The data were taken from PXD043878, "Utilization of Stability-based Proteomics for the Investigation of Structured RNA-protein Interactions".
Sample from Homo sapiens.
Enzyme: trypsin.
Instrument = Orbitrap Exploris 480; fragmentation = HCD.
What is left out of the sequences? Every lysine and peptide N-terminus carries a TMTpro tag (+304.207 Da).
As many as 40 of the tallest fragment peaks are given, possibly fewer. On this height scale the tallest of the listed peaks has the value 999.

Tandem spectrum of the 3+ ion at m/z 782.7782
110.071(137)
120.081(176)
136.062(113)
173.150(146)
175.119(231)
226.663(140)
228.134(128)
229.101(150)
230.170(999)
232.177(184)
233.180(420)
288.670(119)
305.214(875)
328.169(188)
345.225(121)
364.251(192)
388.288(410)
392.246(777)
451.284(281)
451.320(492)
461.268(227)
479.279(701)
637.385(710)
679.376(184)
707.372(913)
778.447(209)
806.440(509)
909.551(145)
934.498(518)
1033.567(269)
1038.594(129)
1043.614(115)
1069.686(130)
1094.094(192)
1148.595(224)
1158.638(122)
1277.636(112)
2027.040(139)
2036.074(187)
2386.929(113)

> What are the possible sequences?
SSPMVQVDEKGEK
Estimated confidence: 99%

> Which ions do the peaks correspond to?
228.134 -> VQ internal, 229.101 -> PM internal, 305.214 -> intact tag, 328.169 -> PMV internal, 364.251 -> a1, 392.246 -> b1, 451.284 -> a2, 451.320 -> y1, 461.268 -> b2-H2O, 479.279 -> b2, 637.385 -> y3, 679.376 -> a4, 707.372 -> b4, 778.447 -> a5, 806.440 -> b5, 934.498 -> b6, 1033.567 -> b7, 1069.686 -> y4, 1148.595 -> b8, 1277.636 -> b9

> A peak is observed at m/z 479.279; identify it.
The peak at m/z 479.279 is assigned to b2, which represents the first 2 residues (SS), charge 1+.

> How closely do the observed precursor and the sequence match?
Calculated m/z 782.7767 implies an error of +1.9 ppm.